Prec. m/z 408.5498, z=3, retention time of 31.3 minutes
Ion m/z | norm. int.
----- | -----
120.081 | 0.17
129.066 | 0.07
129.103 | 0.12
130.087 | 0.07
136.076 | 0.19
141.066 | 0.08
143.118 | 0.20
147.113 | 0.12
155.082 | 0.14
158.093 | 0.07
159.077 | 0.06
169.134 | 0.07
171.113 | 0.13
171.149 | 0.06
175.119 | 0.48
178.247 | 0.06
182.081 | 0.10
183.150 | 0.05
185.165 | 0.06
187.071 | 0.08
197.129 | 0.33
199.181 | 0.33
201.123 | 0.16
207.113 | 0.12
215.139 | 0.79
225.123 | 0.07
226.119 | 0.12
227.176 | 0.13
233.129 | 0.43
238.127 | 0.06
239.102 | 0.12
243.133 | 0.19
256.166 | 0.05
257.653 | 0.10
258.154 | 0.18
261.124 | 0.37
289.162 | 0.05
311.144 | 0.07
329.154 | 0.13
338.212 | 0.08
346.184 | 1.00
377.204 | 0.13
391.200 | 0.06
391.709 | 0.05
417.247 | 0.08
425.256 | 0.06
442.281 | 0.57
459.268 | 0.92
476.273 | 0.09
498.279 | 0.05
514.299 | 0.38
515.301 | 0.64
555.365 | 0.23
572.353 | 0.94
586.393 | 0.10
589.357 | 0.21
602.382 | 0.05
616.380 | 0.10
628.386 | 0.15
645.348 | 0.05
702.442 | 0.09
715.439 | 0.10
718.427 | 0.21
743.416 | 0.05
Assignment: none found
Neutral mass: 1222.628 Da

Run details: Source species: Moorella thermoacetica ATCC 39073. Proteolysis was carried out with trypsin. Instrument: Orbitrap Fusion Lumos, HCD.